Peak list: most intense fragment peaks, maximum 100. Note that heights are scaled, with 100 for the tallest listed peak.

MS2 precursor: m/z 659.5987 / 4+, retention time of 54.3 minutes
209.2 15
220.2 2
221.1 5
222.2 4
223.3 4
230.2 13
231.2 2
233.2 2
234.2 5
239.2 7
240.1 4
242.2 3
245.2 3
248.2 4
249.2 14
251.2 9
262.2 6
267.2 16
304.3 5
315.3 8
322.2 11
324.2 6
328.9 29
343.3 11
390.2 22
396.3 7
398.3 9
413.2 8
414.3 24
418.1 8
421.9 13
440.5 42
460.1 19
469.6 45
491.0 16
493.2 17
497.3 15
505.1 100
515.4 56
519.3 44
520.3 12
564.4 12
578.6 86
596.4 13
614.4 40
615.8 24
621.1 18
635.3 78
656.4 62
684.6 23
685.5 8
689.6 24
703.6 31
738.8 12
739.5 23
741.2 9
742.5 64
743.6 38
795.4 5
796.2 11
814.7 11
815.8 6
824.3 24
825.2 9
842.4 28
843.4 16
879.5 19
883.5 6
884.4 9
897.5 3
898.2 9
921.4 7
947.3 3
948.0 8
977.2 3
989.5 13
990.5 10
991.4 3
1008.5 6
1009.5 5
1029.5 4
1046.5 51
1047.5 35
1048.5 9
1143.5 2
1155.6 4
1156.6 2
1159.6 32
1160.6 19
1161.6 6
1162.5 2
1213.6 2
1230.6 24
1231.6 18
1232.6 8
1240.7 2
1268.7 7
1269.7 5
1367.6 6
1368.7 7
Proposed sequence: (tmt)-IATVQHEFLHALGFWHEQSR
Match probability: 99%
Next best: none
Mods: a TMT 6/10/11-plex tag on the N-terminus; Molecular formula: C119[13C]4H180N33[15N]O31; Calculated monoisotopic mass: 2634.3658 Da; Precursor mass error: -0.1 ppm; Share of listed intensity explained: 76%; Bond coverage: 18 of 19; Source protein: Meprin A subunit beta (Mep1b, Q61847); Location: 148-167; Organism: Mus musculus; Observed mass: 2634.366 Da; Residues whose order the peaks leave open: S19-R20
Peak labels: 245.2 is y2-NH3 | 262.2 is y2 | 315.3 is a1 | 328.9 is y5++ | 343.3 is b1 | 390.2 is y3 | 396.3 is b2-H2O | 414.3 is b2 | 421.9 is y6++ | 440.5 is b6++ | 469.6 is b10+++ | 493.2 is b11+++ | 497.3 is b3-H2O | 505.1 is b7++ | 515.4 is b3 | 519.3 is y4 | 520.3 is y4 isotope | 578.6 is b8++ | 596.4 is b4-H2O | 614.4 is b4 | 615.8 is y10++ | 635.3 is b9++ | 656.4 is y5 | 684.6 is y11++ | 703.6 is b10++ | 738.8 is b11++ | 741.2 is y12++ | 742.5 is b5 | 743.6 is b5 isotope | 795.4 is b12++ | 814.7 is y13++ | 824.3 is b13++ | 842.4 is y6 | 843.4 is y6 isotope | 879.5 is b6 | 897.5 is b14++ | 989.5 is y7 | 990.5 is y7 isotope | 1008.5 is b7 | 1029.5 is y8-NH3 | 1046.5 is y8 | 1047.5 is y8 isotope | 1155.6 is b8 | 1156.6 is b8 isotope | 1159.6 is y9 | 1160.6 is y9 isotope | 1213.6 is y10-NH3 | 1230.6 is y10 | 1231.6 is y10 isotope | 1268.7 is b9 | 1269.7 is b9 isotope | 1367.6 is y11

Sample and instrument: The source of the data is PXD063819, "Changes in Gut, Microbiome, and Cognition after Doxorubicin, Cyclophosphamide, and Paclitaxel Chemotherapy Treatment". Species of origin: Mus musculus. Cleaved with trypsin. MS instrument: Orbitrap Eclipse. Fragments were measured at unit resolution, so match them within 0.5 m/z.